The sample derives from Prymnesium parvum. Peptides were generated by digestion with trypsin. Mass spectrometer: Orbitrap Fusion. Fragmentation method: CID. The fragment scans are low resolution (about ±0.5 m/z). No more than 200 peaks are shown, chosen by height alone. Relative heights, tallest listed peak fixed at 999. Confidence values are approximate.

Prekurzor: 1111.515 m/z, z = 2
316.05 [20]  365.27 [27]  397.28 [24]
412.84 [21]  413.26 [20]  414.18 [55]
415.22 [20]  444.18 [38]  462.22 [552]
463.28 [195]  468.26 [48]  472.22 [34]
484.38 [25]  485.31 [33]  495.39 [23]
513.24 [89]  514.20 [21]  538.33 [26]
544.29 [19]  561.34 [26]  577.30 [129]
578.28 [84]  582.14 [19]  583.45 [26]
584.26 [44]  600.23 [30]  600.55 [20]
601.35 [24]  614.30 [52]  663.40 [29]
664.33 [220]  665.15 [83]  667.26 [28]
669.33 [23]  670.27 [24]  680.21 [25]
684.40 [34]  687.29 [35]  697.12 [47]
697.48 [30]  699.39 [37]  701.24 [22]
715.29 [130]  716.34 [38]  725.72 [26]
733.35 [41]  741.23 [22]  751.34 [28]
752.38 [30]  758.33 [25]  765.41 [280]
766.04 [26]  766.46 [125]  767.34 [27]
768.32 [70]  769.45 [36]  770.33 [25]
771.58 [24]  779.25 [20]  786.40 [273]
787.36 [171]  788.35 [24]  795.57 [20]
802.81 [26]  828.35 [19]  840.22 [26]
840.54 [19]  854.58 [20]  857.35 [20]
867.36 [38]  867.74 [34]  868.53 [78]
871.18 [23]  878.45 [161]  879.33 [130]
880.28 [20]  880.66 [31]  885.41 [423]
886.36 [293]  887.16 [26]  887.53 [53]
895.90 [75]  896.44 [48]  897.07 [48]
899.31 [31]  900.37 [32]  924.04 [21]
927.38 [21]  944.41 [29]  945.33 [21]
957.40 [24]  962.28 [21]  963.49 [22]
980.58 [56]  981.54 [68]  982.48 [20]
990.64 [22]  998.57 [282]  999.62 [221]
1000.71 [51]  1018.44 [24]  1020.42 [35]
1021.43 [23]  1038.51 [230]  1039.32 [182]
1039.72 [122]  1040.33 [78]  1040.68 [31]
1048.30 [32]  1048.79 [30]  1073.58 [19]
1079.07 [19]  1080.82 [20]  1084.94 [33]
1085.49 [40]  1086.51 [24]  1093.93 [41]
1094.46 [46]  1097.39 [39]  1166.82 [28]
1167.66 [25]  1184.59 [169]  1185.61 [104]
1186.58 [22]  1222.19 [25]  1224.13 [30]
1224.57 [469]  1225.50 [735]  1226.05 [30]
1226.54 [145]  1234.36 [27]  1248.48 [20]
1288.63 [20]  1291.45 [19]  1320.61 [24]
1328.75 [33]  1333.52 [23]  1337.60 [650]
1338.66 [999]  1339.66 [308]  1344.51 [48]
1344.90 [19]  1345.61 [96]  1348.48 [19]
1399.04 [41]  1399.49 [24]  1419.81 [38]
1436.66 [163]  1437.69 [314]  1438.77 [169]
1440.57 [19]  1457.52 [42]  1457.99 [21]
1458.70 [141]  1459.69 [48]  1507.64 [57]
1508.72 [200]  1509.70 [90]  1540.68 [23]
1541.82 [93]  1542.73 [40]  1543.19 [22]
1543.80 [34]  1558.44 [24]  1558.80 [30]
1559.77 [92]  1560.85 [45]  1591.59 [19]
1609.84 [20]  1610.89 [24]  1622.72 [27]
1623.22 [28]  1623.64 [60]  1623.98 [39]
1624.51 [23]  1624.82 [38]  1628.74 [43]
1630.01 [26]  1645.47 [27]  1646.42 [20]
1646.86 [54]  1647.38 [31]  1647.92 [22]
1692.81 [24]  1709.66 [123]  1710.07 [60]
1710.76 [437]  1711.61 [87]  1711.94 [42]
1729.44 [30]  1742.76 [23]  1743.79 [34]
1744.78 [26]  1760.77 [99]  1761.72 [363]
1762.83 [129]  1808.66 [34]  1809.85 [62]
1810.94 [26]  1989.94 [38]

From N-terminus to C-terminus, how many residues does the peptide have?
Peptide length = 21 residues.

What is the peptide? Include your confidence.
VADQVSDAVLDAC(+57.02)LTSDPMSK
Est. probability: 0.99
Not ruled out: nothing close

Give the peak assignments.
y12+	1337.60
y4+	462.22
y11+	1224.57
b9+	885.41
b9+ M+1	886.36
b10+	998.57
y7+	765.41
b8+	786.40
y9+	1038.51
b10+ M+1	999.62
y6+	664.33
y4+ M+1	463.28
y9+ M+1	1039.32
b8+ M+1	787.36
b12+	1184.59
y13+	1436.66
y8+	878.45
b7+	715.29
y5+	577.30
y16+	1709.66
b12+ M+1	1185.61
b17+	1760.77
b15-NH3+	1541.82
b5+	513.24
y6+ M+1	665.15
b9-NH3+	868.53
b8-H2O+	768.32
b10-NH3+	981.54
y14+	1507.64
b10-H2O+	980.58
b4+	414.18
b16-NH3+	1628.74
b15-NH3+ M+1	1542.73
b9-H2O+	867.36
b7+ M+1	716.34
y9-H2O+	1020.42
b17-NH3+	1743.79
a5+	485.31
b15+	1558.80
b6+	600.23
y15+	1622.72
y3+	365.27
b17-NH3+ M+1	1744.78
y12-NH3+	1320.61
b4-NH3+	397.28
y16-NH3+	1692.81
b17-H2O+	1742.76
b15-H2O+	1540.68
b5+ M+1	514.20
b10-NH3+ M+1	982.48
b4+ M+1	415.22

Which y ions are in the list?
y3, y4, y5, y6, y7, y8, y9, y11, y12, y13, y14, y15 and y16.

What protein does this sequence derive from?
methionine adenosyltransferase (AB1Y20_005107, A0AB34J5M7), residues 30 to 50.

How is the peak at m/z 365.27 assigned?
The signal at m/z 365.27 is annotated y3+: the last 3 residues (MSK), charge 1+.